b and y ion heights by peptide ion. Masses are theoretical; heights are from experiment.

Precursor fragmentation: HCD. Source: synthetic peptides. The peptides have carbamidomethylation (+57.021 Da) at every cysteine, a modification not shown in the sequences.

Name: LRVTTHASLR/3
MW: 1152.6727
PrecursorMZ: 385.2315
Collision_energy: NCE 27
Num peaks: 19
175.119 10 y1+
270.192 3 b2+
288.203 4 y2+
292.169 33 y5++
342.693 3 y6++
354.711 31 b6++
369.261 2 b3+
375.235 42 y3+
390.230 9 b7++
393.217 2 y7++
433.746 7 b8++
442.751 4 y8++
446.272 100 y4+
470.309 7 b4+
490.288 1 b9++
520.802 9 y9++
571.356 41 b5+
583.331 11 y5+
708.415 2 b6+

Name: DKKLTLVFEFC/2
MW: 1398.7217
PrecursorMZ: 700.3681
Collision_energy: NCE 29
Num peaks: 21
179.048 95 y1+
244.129 5 b2+
326.117 100 y2+
372.224 5 b3+
455.159 6 y3+
473.292 2 b8++
485.308 10 b4+
537.813 9 b9++
586.356 8 b5+
602.228 16 y4+
611.348 7 b10++
642.855 4 y10++
699.440 13 b6+
701.296 4 y5+
798.508 28 b7+
814.380 2 y6+
915.428 1 y7+
945.577 13 b8+
1074.619 24 b9+
1156.607 3 y9+
1221.688 11 b10+

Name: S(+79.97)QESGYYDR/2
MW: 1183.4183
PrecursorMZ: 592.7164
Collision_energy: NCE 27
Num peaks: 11
175.119 13 y1+
290.146 5 y2+
296.064 7 b2+
380.667 2 y6++
425.107 5 b3+
453.209 19 y3+
616.273 12 y4+
673.294 36 y5+
760.326 100 y6+
889.369 42 y7+
1017.427 2 y8+

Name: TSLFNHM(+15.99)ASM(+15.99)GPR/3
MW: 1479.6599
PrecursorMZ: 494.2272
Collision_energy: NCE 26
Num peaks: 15
189.087 26 b2+
302.171 3 b3+
329.193 4 y3+
391.170 2 y7++
459.700 14 y8++
476.229 5 y4+
516.721 23 y9++
563.261 6 y5+
590.255 70 y10++
634.298 8 y6+
646.797 100 y11++
690.313 46 y12++
781.333 6 y7+
918.392 2 y8+
1032.435 1 y9+

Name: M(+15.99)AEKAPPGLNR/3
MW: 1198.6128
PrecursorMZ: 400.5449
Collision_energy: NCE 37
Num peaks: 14
175.119 19 y1+
219.080 9 b2+
278.664 12 y5++
289.162 8 y2+
327.190 11 y6++
348.122 8 b3+
402.246 7 y3+
456.236 2 b9++
459.267 52 y4+
476.217 2 b4+
547.254 7 b5+
556.320 100 y5+
653.373 18 y6+
724.410 6 y7+

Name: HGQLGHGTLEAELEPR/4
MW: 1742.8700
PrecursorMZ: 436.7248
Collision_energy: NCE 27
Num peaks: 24
136.589 2 y2++
175.119 13 y1+
195.088 5 b2+
257.653 5 y4++
272.172 86 y2+
315.659 4 b6++
323.146 2 b3+
344.170 7 b7++
394.694 45 b8++
401.214 32 y3+
436.230 6 b4+
451.236 39 b9++
493.252 5 b5+
514.298 67 y4+
515.757 100 b10++
551.275 66 b11++
615.797 39 b12++
630.311 5 b6+
643.341 16 y5+
672.339 2 b13++
687.332 2 b7+
714.378 8 y6+
788.380 3 b8+
901.464 3 b9+

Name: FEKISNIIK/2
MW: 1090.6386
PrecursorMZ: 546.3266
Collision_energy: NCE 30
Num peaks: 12
147.113 74 y1+
244.166 4 y4++
260.197 39 y2+
277.118 38 b2+
373.281 11 y3+
408.271 16 y7++
472.792 12 y8++
719.372 9 b6+
815.535 100 y7+
832.456 25 b7+
944.578 36 y8+
945.540 24 b8+

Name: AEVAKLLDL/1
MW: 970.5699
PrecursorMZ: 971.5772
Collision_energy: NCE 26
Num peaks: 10
201.087 3 b2+
300.155 23 b3+
371.193 33 b4+
499.287 23 b5+
601.392 23 y5+
612.372 100 b6+
672.429 12 y6+
725.456 96 b7+
771.497 7 y7+
840.483 71 b8+

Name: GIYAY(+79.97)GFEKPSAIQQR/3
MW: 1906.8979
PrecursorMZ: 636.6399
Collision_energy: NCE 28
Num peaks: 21
171.113 9 b2+
175.119 2 y1+
303.178 1 y2+
334.176 7 b3+
400.225 12 y7++
405.213 2 b4+
431.236 5 y3+
464.272 5 y8++
528.793 1 y9++
544.320 3 y4+
602.328 2 y10++
615.357 3 y5+
630.838 16 y11++
702.389 5 y6+
752.353 43 y12++
787.872 63 y13++
799.442 39 y7+
869.403 100 y14++
927.537 6 y8+
1056.580 3 y9+
1260.670 1 y11+

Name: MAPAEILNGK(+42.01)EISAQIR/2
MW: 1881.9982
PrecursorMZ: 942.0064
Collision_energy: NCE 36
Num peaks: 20
175.119 21 y1+
203.085 3 b2+
288.203 3 y2+
300.138 3 b3+
371.175 3 b4+
416.262 5 y3+
487.299 13 y4+
500.217 14 b5+
574.331 27 y5+
613.301 4 b6+
687.415 31 y6+
816.457 31 y7+
986.563 14 y8+
1043.584 69 y9+
1157.627 100 y10+
1270.711 94 y11+
1383.795 35 y12+
1512.838 18 y13+
1583.875 9 y14+
1680.928 4 y15+

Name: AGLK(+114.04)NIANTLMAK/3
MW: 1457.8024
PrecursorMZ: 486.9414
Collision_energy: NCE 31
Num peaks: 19
129.066 5 b2+
147.113 14 y1+
218.150 14 y2+
242.150 5 b3+
299.669 4 b5++
349.190 28 y3+
356.211 6 b6++
462.274 16 y4+
484.288 13 b4+
563.322 26 y5+
598.331 56 b5+
609.337 5 y10++
677.365 100 y6+
694.390 7 y12++
711.415 33 b6+
748.402 53 y7+
782.452 8 b7+
861.486 6 y8+
975.529 6 y9+

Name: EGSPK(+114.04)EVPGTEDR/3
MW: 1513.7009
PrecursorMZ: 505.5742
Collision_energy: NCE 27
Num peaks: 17
175.119 3 y1+
187.071 1 b2+
274.103 3 b3+
290.146 3 y2+
337.659 80 y6++
387.193 2 y7++
419.188 1 y3+
421.206 1 b7++
520.236 5 y4+
577.258 21 y5+
613.294 1 b5+
621.310 9 y10++
664.826 1 y11++
674.310 100 y6+
742.337 9 b6+
773.379 2 y7+
841.405 10 b7+